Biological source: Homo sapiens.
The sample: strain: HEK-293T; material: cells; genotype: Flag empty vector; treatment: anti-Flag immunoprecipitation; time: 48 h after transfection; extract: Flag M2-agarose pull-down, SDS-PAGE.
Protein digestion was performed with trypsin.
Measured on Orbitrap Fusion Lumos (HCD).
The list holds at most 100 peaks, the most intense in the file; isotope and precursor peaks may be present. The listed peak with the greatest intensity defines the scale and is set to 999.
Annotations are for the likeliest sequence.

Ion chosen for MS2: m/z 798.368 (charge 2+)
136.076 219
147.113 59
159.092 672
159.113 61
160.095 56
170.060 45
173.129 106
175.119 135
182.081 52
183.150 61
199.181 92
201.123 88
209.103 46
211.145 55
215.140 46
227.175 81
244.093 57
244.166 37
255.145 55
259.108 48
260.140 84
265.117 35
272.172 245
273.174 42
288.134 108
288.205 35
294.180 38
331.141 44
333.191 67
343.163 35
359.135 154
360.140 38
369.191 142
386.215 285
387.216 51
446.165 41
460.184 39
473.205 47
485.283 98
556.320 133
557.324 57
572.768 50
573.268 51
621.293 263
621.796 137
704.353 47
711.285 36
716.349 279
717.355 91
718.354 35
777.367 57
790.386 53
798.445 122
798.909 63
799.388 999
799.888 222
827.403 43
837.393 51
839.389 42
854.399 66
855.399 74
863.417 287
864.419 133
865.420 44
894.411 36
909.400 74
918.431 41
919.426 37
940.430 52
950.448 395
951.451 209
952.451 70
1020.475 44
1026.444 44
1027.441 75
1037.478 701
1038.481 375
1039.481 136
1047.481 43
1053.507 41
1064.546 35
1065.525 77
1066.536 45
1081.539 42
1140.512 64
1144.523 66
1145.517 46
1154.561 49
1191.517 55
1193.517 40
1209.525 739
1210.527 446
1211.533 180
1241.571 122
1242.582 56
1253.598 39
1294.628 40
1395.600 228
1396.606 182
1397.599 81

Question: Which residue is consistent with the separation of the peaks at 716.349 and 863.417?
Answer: Peak-to-peak difference 147.068; matches phenylalanine (F), residue mass 147.068.

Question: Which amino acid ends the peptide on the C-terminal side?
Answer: Arginine, i.e. R.

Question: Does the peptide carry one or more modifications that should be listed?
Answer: Yes. What should be reported: carbamidomethylation on D4 and carbamidomethylation on C8.

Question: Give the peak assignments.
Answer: 159.092 immonium W, 160.095 immonium W isotope, 173.129 a2, 175.119 y1, 201.123 b2, 255.145 y2-NH3, 260.140 int. TW-CO, 272.172 y2, 273.174 y2 isotope, 288.134 int. TW, 331.141 int. C[Carbamidomethyl]AV, 359.135 int. WD[Carbamidomethyl], 360.140 int. WD[Carbamidomethyl] isotope, 369.191 b3-H2O, 386.215 y3, 387.216 y3 isotope, 446.165 int. WD[Carbamidomethyl]S, 460.184 int. TWD[Carbamidomethyl], 485.283 y4, 556.320 y5, 557.324 y5 isotope, 716.349 y6, 717.355 y6 isotope, 718.354 y6 2nd isotope, 863.417 y7, 864.419 y7 isotope, 865.420 y7 2nd isotope, 950.448 y8, 951.451 y8 isotope, 952.451 y8 2nd isotope, 1037.478 y9, 1038.481 y9 isotope, 1039.481 y9 2nd isotope, 1191.517 y10-H2O, 1209.525 y10, 1210.527 y10 isotope, 1211.533 y10 2nd isotope, 1395.600 y11, 1396.606 y11 isotope, 1397.599 y11 2nd isotope

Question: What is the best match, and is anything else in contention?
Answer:
  VTWD[Carbamidomethyl]SSFC[Carbamidomethyl]AVNPR (fairly high)

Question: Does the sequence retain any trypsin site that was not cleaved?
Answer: No site was missed.

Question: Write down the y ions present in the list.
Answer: y1, y2, y3, y4, y5, y6, y7, y8, y9, y10 and y11.